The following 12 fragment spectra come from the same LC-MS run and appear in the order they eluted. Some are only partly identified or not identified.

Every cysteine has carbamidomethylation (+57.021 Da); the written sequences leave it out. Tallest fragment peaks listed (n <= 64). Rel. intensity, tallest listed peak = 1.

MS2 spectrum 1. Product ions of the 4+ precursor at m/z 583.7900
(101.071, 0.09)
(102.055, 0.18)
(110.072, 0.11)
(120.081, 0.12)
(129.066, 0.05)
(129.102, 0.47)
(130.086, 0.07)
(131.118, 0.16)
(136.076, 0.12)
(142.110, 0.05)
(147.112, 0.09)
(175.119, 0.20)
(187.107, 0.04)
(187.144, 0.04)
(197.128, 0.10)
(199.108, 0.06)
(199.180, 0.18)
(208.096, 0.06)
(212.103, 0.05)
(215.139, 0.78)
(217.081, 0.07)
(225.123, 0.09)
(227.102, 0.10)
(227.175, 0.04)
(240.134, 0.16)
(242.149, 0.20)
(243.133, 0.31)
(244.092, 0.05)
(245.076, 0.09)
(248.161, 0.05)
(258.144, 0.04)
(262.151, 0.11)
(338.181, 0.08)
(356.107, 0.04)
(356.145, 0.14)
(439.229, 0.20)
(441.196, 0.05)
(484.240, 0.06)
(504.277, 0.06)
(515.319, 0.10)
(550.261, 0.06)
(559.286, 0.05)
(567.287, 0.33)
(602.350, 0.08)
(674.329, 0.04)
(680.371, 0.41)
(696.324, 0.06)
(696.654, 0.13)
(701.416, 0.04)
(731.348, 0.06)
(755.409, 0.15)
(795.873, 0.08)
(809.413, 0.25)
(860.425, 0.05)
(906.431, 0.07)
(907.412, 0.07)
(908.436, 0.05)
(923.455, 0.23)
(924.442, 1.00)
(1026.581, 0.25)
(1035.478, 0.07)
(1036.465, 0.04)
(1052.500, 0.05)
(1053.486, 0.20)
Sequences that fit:
* LIQEEKENTEQRAEEIESR selected as M+1, probability 60%
* LIQ(deam)EEKENTEQRAEEIESR, probability 25%
A deamidated peptide is hard to tell from a heavier isotope of the unmodified one.
What each peak is for the first candidate: {"imm Q": 101.071, "imm E": 102.055, "y1": 175.119, "a2": 199.180, "b2": 227.175, "y2": 262.151, "b8-17^2": 484.240, "y4": 504.277, "y9^2": 559.286, "y11^2": 674.329, "y12^2": 731.348, "y13^2": 795.873, "y15^2": 924.442}

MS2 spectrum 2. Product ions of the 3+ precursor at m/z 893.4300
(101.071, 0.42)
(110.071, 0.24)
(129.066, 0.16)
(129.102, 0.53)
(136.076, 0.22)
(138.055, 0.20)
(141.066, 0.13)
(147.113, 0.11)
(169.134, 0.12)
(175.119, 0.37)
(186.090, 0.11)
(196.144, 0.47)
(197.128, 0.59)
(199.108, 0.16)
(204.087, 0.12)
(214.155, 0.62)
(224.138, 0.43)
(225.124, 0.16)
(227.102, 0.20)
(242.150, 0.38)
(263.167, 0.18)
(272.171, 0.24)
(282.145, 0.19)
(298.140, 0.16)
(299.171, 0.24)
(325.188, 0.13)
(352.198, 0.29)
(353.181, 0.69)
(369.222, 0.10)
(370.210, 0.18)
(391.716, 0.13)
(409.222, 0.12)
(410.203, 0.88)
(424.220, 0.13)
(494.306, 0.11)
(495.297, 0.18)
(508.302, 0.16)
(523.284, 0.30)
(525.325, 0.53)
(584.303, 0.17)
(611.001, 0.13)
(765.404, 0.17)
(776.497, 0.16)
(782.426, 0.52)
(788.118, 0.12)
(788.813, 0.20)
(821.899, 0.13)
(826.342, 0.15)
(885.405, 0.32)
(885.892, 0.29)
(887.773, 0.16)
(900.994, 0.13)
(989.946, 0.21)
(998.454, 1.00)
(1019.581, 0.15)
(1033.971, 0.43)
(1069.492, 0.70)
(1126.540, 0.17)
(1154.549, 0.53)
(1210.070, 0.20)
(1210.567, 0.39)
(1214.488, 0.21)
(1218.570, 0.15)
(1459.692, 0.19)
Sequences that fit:
* QLQGLAAPEAGTQEEQEDQEPRPR selected as M+1, probability 90%
PTMs: none
Intensity explained: 62%
What each peak is: {"a1": 101.071, "AG internal": 129.066, "y1": 175.119, "PE-28 internal": 199.108, "a2": 214.155, "b2-18": 224.138, "b2-17": 225.124, "PE internal": 227.102, "b2": 242.150, "y4^2": 263.167, "y2": 272.171, "APE internal": 298.140, "LQG internal": 299.171, "b3-18": 352.198, "b3-17": 353.181, "b3": 370.210, "y6^2": 391.716, "b4-18": 409.222, "b4-17": 410.203, "y4-17": 508.302, "b5-17": 523.284, "y4": 525.325, "y6-17": 765.404, "y6": 782.426, "y15^2": 885.405, "y17-17^2": 989.946, "y17^2": 998.454, "y18^2": 1033.971, "y19^2": 1069.492, "y9": 1154.549, "y22^2": 1218.570}

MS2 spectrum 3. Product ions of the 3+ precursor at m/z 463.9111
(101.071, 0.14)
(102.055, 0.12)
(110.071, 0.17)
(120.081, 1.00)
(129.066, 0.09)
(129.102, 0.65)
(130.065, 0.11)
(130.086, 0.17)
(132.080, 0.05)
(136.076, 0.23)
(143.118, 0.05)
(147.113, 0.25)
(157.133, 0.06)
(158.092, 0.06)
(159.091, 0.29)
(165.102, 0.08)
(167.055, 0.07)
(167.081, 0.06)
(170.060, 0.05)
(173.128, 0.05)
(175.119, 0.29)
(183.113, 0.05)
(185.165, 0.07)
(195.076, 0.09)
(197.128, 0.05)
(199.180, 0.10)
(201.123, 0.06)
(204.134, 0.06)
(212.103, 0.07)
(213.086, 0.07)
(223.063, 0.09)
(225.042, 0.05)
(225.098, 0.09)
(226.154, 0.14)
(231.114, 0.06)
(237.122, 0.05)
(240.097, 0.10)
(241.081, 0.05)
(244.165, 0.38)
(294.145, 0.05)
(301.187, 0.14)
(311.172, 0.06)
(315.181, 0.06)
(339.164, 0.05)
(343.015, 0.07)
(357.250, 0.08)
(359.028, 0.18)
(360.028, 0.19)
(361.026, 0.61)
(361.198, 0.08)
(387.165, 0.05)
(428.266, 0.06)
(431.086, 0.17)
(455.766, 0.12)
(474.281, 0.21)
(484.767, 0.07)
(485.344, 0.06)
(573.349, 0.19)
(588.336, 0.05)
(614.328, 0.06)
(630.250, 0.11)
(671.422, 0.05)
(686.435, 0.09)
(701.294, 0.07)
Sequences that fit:
* QEFQDAWKLPK, probability 99%
PTMs: none
Mass error: +1.9 ppm
Intensity explained: 45%
What each peak is: {"a1": 101.071, "imm E": 102.055, "imm F": 120.081, "y1-18": 129.102, "y1-17": 130.086, "y1": 147.113, "imm W": 159.091, "y2-18": 226.154, "b2-18": 240.097, "b2-17": 241.081, "y2": 244.165, "y3": 357.250, "b3-18": 387.165, "WKL internal": 428.266, "y8-17^2": 484.767, "y4": 485.344, "b5-18": 630.250, "y5": 671.422, "b6-18": 701.294}

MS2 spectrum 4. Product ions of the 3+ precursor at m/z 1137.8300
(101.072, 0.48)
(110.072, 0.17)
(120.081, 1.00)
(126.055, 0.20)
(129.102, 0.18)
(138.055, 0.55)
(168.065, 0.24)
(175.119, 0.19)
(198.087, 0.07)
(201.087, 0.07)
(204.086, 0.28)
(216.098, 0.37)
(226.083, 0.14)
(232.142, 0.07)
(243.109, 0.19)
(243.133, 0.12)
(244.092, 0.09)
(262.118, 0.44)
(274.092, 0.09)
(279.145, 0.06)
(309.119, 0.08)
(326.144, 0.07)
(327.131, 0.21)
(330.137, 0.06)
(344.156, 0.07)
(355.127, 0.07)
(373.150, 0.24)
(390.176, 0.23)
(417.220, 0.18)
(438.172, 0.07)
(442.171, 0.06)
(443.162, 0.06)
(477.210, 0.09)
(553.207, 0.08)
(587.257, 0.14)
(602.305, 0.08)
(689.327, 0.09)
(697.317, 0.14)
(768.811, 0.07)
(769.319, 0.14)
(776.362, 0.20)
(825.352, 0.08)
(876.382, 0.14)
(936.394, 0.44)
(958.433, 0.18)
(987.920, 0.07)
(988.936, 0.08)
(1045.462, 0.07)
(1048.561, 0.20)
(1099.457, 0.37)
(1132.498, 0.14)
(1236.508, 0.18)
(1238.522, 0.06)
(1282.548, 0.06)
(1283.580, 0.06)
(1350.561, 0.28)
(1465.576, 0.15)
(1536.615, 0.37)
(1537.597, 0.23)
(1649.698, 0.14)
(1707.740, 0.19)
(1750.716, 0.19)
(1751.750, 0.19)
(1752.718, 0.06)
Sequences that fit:
* FNQSQLEAEENEQITIADNHYCSSGQGQGR selected as M+1, probability 45%
* FNQSQLEAEEN(deam)EQITIADNHYCSSGQGQGR, probability 25%
* FNQSQLEAEENEQ(deam)ITIADNHYCSSGQGQGR, probability 15%
* FNQSQ(deam)LEAEENEQITIADNHYCSSGQGQGR, probability 5%
What each peak is for the first candidate: {"imm Q": 101.072, "imm H": 110.072, "imm F": 120.081, "y1": 175.119, "QS-18 internal": 198.087, "EA internal": 201.087, "QS internal": 216.098, "EN-18 internal": 226.083, "y2": 232.142, "NQ internal": 243.109, "LE internal": 243.133, "EN internal": 244.092, "b2": 262.118, "QSQ-18 internal": 326.144, "QSQ internal": 344.156, "b3-17": 373.150, "b3": 390.176, "y4": 417.220, "ADNH internal": 438.172, "b4": 477.210, "b5-18": 587.257, "y6": 602.305, "y7": 689.327, "y14^2": 768.811, "y14^2+i": 769.319, "y8": 776.362, "y15^2": 825.352, "y9": 936.394, "y18-17^2": 987.920, "y10": 1099.457, "y11": 1236.508, "y22-17^2": 1238.522, "y23^2": 1282.548, "y12": 1350.561, "y13": 1465.576, "y14": 1536.615, "y15": 1649.698}

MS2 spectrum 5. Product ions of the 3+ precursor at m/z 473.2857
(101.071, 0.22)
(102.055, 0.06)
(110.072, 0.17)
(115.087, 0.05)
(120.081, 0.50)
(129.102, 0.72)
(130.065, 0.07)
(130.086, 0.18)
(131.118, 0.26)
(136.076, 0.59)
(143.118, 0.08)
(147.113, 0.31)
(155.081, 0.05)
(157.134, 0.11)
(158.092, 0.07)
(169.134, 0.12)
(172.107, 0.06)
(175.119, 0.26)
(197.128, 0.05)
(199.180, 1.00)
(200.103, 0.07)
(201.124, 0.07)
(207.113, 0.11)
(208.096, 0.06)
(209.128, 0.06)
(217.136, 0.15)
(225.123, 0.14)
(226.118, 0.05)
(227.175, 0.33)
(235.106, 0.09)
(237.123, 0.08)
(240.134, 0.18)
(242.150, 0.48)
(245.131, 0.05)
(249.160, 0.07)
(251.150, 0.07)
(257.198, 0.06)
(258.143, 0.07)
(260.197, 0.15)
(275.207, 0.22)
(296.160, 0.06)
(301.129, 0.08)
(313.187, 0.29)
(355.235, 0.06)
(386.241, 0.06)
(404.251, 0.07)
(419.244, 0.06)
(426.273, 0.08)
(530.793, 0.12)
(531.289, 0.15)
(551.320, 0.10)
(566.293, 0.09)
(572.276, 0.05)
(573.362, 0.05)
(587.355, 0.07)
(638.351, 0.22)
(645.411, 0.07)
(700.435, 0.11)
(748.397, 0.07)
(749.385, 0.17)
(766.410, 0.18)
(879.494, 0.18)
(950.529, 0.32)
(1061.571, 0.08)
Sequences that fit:
* LLLQAIQSFEKK, probability 99%
PTMs: none
Mass error: +0.9 ppm
Intensity explained: 66%
What each peak is: {"imm Q": 101.071, "imm E": 102.055, "imm F": 120.081, "y1-18": 129.102, "y1-17": 130.086, "y1": 147.113, "QA-28 internal": 172.107, "a2": 199.180, "QA internal": 200.103, "SF-28 internal": 207.113, "b2": 227.175, "SF internal": 235.106, "EK-18 internal": 240.134, "LQ internal": 242.150, "y2-18": 257.198, "EK internal": 258.143, "y2": 275.207, "LQA internal": 313.187, "LLQ internal": 355.235, "y3-18": 386.241, "y3": 404.251, "LLQA internal": 426.273, "y9-18^2": 530.793, "y9-17^2": 531.289, "y4": 551.320, "y5": 638.351, "y6-18": 748.397, "y6-17": 749.385, "y6": 766.410, "y7": 879.494, "y8": 950.529, "y9-17": 1061.571}

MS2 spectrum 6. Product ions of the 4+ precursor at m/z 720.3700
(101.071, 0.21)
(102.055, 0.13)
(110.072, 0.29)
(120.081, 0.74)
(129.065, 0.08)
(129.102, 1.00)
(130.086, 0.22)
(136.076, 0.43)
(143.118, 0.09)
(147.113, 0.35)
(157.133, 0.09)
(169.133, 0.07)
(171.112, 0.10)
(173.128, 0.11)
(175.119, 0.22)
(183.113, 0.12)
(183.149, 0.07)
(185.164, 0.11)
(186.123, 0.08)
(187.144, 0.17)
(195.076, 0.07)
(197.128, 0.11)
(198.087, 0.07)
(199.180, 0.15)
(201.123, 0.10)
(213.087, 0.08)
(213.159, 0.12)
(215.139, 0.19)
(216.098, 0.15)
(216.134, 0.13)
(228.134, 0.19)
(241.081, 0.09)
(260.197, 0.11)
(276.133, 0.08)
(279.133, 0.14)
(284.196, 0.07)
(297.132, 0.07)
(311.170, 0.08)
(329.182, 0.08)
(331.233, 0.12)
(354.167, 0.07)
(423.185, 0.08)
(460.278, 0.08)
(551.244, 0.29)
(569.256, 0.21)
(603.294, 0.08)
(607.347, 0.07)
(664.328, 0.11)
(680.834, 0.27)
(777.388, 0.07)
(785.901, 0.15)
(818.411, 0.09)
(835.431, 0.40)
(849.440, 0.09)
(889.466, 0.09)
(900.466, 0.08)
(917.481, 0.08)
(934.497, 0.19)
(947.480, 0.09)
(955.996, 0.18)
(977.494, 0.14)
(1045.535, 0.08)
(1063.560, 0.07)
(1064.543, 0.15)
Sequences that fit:
* (pyro)-QELNTIASKPPRDHVFQVNNFEALK, probability 90%
PTMs: cyclisation to pyroglutamate on the N-terminus
Mass error: -9.2 ppm
Intensity explained: 66%
What each peak is: {"imm Q": 101.071, "imm E": 102.055, "imm H": 110.072, "imm F": 120.081, "y1-18": 129.102, "y1-17": 130.086, "y1": 147.113, "TI-28 internal": 187.144, "TI-18 internal": 197.128, "NT-18 internal": 198.087, "a2": 213.087, "TI internal": 215.139, "NT internal": 216.098, "SK internal": 216.134, "LN internal": 228.134, "b2": 241.081, "y2": 260.197, "FQ internal": 276.133, "LNT-18 internal": 311.170, "LNT internal": 329.182, "y3": 331.233, "b3": 354.167, "y4": 460.278, "b5-18": 551.244, "b5": 569.256, "y5": 607.347, "b6-18": 664.328, "b14-17^2": 777.388, "b14^2": 785.901, "y7": 835.431, "y8": 934.497, "y16-17^2": 947.480, "y16^2": 955.996, "y9-17": 1045.535, "y18^2": 1063.560}

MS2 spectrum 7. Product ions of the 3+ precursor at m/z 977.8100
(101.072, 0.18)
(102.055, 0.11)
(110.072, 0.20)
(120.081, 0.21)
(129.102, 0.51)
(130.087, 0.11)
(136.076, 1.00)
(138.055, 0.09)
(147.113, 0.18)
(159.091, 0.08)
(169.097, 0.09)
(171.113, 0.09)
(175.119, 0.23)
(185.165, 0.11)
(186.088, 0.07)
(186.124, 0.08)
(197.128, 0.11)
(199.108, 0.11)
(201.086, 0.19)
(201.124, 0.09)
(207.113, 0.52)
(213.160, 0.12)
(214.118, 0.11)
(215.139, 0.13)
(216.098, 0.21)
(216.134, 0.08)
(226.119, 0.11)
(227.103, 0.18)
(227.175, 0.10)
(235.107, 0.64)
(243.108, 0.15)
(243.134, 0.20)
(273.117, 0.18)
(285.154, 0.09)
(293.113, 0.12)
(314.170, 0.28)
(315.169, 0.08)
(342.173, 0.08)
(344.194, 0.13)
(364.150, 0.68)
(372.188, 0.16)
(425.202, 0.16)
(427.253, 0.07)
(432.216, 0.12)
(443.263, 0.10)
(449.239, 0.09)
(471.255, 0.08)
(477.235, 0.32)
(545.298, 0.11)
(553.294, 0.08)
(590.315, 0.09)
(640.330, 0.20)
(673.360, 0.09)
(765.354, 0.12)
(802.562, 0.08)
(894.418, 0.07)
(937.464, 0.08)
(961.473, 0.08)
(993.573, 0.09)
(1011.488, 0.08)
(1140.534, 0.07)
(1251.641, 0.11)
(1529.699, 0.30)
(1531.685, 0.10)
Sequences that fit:
* YAELLVSQGVVN(deam)QPEYEEEISKYDK, probability 40%
* YAELLVSQ(deam)GVVNQPEYEEEISKYDK, probability 25%
* YAELLVSQGVVNQ(deam)PEYEEEISKYDK, probability 20%
Same sequence; the site is what is uncertain.
What each peak is for the first candidate: {"imm Q": 101.072, "imm E": 102.055, "y1-18": 129.102, "y1-17": 130.087, "imm Y": 136.076, "y1": 147.113, "LV-28 internal": 185.165, "QG internal": 186.088, "PE-28 internal": 199.108, "AE internal": 201.086, "IS internal": 201.124, "a2": 207.113, "LV internal": 213.160, "EL-28 internal": 215.139, "SQ internal": 216.098, "SK internal": 216.134, "QP internal": 226.119, "PE internal": 227.103, "LL internal": 227.175, "b2": 235.107, "EL internal": 243.134, "SQG internal": 273.117, "QGV internal": 285.154, "EY internal": 293.113, "AEL internal": 314.170, "b3": 364.150, "VSQG internal": 372.188, "y3": 425.202, "AELL internal": 427.253, "a4": 449.239, "b4": 477.235, "y4": 553.294, "b5": 590.315, "y5": 640.330, "y12^2": 765.354, "y9": 1140.534, "y12": 1529.699}

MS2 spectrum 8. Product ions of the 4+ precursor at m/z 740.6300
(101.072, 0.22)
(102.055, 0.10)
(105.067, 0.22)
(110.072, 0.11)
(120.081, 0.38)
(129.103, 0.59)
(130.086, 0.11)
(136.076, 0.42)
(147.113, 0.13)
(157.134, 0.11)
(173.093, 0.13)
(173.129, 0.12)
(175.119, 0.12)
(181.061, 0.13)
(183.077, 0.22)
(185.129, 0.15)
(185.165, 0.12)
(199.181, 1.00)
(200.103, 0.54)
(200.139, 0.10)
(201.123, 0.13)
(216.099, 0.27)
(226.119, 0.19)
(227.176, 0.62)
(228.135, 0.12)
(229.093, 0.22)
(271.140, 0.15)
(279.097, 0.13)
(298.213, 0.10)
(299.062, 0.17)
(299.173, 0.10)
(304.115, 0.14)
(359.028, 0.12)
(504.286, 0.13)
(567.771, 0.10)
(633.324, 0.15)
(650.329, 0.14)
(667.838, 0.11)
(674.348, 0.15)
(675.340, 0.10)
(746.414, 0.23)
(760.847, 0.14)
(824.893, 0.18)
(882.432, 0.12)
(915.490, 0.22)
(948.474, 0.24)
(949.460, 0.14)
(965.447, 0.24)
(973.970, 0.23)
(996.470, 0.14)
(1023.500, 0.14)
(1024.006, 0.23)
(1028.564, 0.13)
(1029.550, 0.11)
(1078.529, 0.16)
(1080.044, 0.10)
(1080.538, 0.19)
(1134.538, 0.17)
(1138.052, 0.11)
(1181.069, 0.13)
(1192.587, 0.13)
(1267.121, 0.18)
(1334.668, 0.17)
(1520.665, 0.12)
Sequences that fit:
* ILAQATSDLVNAIKADAEGESDLENSRK selected as M+1, probability 85%
PTMs: none
Intensity explained: 50%
What each peak is: {"imm Q": 101.072, "imm E": 102.055, "y1-18": 129.103, "y1-17": 130.086, "y1": 147.113, "a2": 199.181, "b2": 227.176, "AQA internal": 271.140, "b3": 298.213, "NAI internal": 299.173, "TSD internal": 304.115, "y4": 504.286, "y10^2": 567.771, "y5": 633.324, "y6": 746.414, "y14^2": 760.847, "y15^2": 824.893, "y8": 948.474, "y18-17^2": 965.447, "y18^2": 973.970, "y19^2": 1023.500, "y19^2+i": 1024.006, "y20^2": 1080.044, "y20^2+i": 1080.538, "y10": 1134.538, "y22^2": 1181.069, "y24^2": 1267.121, "y14": 1520.665}

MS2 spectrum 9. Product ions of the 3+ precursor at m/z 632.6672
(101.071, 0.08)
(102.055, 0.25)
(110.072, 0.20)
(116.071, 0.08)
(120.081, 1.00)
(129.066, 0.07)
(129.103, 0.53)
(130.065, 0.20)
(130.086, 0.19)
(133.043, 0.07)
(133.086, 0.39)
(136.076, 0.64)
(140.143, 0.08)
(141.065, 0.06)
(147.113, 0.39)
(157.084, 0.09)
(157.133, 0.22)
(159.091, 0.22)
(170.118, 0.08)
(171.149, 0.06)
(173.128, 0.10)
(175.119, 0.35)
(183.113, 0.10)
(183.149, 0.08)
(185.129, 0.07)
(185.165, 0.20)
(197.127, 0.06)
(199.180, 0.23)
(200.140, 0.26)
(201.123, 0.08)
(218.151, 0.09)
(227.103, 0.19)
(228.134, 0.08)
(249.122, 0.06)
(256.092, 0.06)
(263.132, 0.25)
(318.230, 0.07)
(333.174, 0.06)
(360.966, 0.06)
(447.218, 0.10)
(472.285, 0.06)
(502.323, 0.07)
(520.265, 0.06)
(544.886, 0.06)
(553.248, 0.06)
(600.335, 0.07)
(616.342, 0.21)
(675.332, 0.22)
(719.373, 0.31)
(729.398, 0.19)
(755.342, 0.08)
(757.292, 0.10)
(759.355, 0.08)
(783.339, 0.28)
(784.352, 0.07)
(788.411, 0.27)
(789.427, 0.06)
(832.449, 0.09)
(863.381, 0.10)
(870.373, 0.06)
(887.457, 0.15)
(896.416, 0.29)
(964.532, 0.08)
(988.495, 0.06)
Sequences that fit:
* AHSSVDWLIVIVENDAK, probability 99%
PTMs: none
Mass error: +0.5 ppm
Intensity explained: 33%
What each peak is: {"imm E": 102.055, "imm H": 110.072, "y1-18": 129.103, "y1-17": 130.086, "y1": 147.113, "imm W": 159.091, "y2-18": 200.140, "y2-17": 201.123, "y2": 218.151, "y3": 333.174, "y4": 447.218, "y6": 675.332, "a7": 755.342, "b7": 783.339, "y7": 788.411, "b8": 896.416}

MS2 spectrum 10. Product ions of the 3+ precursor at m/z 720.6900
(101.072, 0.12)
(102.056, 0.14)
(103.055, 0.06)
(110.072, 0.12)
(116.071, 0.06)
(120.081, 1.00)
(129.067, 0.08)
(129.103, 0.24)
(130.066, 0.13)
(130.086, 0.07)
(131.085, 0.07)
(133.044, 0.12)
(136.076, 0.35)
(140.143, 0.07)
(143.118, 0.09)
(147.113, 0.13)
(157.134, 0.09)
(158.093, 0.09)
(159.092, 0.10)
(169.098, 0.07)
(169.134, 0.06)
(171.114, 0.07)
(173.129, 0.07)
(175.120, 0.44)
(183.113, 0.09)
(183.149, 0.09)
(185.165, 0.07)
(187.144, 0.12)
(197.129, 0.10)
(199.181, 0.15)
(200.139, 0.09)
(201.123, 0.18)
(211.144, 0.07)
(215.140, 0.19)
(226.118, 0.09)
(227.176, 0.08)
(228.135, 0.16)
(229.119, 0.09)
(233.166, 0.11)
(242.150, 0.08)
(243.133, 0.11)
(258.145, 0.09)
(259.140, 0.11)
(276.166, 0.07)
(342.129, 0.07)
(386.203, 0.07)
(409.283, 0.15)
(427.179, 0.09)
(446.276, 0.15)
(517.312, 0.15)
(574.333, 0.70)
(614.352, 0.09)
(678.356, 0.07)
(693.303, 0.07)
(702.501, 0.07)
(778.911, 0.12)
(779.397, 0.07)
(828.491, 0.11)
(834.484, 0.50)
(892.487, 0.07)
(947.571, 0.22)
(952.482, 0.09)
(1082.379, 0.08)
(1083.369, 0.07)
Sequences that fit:
* SGIQCFCCSLILFGAGLTR, probability 90%
PTMs: only the fixed ones
Mass error: +7.2 ppm
Intensity explained: 59%
What each peak is: {"imm Q": 101.072, "imm F": 120.081, "GA internal": 129.067, "imm C(cam)": 133.044, "GI-28 internal": 143.118, "y1-17": 158.093, "GI internal": 171.114, "SL-28 internal": 173.129, "y1": 175.120, "SL-18 internal": 183.113, "LT-28 internal": 187.144, "LT-18 internal": 197.129, "LI-28 internal": 199.181, "SL internal": 201.123, "LT internal": 215.140, "LI internal": 227.176, "IQ internal": 242.150, "b3": 258.145, "y2-17": 259.140, "y2": 276.166, "b4": 386.203, "y4": 446.276, "y5": 517.312, "y6": 574.333, "b6": 693.303, "y8": 834.484, "y9": 947.571, "b9-18": 1082.379, "b9-17": 1083.369}

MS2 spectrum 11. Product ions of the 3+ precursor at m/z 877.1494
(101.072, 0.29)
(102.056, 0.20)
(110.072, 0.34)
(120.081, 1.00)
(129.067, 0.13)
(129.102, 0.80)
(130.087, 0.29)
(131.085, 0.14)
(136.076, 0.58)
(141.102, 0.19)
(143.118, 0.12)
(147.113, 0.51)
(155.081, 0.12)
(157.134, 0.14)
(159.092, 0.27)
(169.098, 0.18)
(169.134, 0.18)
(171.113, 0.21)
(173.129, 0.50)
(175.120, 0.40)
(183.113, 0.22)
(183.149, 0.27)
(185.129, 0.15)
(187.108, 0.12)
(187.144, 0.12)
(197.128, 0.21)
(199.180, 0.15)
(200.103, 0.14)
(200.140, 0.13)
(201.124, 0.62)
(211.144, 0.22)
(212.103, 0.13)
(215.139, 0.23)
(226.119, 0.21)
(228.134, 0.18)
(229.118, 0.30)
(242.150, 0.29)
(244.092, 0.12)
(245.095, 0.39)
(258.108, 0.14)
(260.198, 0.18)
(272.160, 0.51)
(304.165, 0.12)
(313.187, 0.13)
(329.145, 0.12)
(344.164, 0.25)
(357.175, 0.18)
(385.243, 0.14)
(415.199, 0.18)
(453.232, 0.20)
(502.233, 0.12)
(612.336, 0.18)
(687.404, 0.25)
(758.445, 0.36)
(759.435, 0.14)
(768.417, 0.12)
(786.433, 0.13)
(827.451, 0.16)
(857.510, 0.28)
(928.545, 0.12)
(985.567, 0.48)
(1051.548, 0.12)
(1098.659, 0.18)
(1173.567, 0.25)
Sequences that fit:
* TVALSSAGVLSPMVAM(ox)LGAVAAQEVLK, probability 70%
* TVALSSAGVLSPM(ox)VAMLGAVAAQEVLK, probability 20%
Same sequence; the site is what is uncertain.
What each peak is for the first candidate: {"imm Q": 101.072, "imm E": 102.056, "y1-18": 129.102, "y1-17": 130.087, "y1": 147.113, "a2": 173.129, "b2-18": 183.113, "b2": 201.124, "AGV internal": 228.134, "LGA internal": 242.150, "y2": 260.198, "b3": 272.160, "AVAA internal": 313.187, "AQE internal": 329.145, "QEV internal": 357.175, "b4": 385.243, "SPMV internal": 415.199, "b7-18": 612.336, "y6": 687.404, "y7": 758.445, "b9-18": 768.417, "b9": 786.433, "y8": 857.510, "y9": 928.545, "y10": 985.567, "y11": 1098.659}

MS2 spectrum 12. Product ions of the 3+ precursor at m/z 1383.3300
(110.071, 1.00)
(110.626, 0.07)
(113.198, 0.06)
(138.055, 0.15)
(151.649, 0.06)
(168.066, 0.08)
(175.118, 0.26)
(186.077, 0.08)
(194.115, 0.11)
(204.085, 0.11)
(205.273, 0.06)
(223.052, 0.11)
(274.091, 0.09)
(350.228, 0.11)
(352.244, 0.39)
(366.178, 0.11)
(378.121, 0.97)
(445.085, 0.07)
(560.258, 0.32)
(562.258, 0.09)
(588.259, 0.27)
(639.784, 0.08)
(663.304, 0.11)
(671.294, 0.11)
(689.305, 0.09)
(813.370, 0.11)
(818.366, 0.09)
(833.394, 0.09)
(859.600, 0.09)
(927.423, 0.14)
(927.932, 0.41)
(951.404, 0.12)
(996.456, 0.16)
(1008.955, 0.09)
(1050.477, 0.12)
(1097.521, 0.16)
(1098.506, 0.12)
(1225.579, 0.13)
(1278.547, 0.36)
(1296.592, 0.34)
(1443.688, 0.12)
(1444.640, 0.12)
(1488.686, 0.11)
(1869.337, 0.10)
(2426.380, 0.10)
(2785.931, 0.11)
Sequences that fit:
* CPHPLTFDVNNPLHLDYVMAAAN(deam)LFAQTYGLTGSQDR, probability 30%
* CPHPLTFDVN(deam)NPLHLDYVMAAANLFAQTYGLTGSQDR, probability 10%
* CPHPLTFDVNN(deam)PLHLDYVMAAANLFAQTYGLTGSQDR, probability 10%
* CPHPLTFDVNNPLHLDYVMAAANLFAQTYGLTGSQDR selected as M+1, probability 5%
What each peak is for the first candidate: {"imm H": 110.071, "y1": 175.118, "HLD internal": 366.178, "y5": 562.258, "b11-17^2": 639.784, "y6": 663.304, "b14-17^2": 813.370, "b16-17^2": 927.423, "b17-17^2": 1008.955, "y10": 1097.521, "y11": 1225.579, "b11-17": 1278.547, "y13": 1443.688, "b13-17": 1488.686}

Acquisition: Sample origin: Homo sapiens. The sample was digested using trypsin. Fragmentation used: HCD.